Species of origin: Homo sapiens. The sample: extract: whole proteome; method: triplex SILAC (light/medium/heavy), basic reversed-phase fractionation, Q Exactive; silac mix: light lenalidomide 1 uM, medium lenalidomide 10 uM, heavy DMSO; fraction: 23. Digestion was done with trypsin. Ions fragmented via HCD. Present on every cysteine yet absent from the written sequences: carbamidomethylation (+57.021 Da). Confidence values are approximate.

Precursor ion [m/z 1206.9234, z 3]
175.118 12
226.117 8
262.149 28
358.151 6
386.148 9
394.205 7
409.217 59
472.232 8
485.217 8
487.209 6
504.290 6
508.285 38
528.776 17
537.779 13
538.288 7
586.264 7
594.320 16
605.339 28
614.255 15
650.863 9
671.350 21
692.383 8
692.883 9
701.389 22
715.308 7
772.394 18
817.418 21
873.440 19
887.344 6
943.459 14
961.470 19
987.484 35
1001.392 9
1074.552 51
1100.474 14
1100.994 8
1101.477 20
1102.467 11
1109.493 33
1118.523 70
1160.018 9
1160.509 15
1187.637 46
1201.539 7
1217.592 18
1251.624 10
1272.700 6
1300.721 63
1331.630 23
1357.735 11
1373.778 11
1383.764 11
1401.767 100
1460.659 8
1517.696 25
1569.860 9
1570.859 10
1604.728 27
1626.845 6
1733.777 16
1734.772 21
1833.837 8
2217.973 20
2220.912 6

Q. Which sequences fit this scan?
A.
* RLSFTPDGSLLLTPAGCVESGENVMNTTYVFSR	high

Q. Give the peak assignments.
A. 175.118 = y1, 226.117 = int PAG, 262.149 = y2, 386.148 = int PAGC, 409.217 = y3, 472.232 = b9-H2O^2, 485.217 = int PAGCV, 504.290 = b4, 508.285 = y4, 528.776 = b10-H2O^2, 537.779 = b10^2, 594.320 = b11^2, 605.339 = b5, 614.255 = int PAGCVE, 650.863 = b12^2, 671.350 = y5, 692.383 = b13-H2O^2, 692.883 = b13-H2O^2 isotope, 701.389 = b13^2, 772.394 = y6, 817.418 = b7, 873.440 = y7, 943.459 = b9-H2O, 961.470 = b9, 987.484 = y8, 1074.552 = b10, 1109.493 = y20^2, 1118.523 = y9, 1160.018 = y21^2, 1187.637 = b11, 1217.592 = y10, 1300.721 = b12, 1331.630 = y11, 1373.778 = a13, 1383.764 = b13-H2O, 1401.767 = b13, 1517.696 = y13, 1569.860 = b15, 1570.859 = b15 isotope, 1604.728 = y14, 1733.777 = y15, 1734.772 = y15 isotope, 2217.973 = y20

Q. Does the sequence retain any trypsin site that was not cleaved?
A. 1; cleavage was missed after R1.

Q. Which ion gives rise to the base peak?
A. m/z 1401.767 is b13: the first 13 residues (RLSFTPDGSLLLT), charge 1+.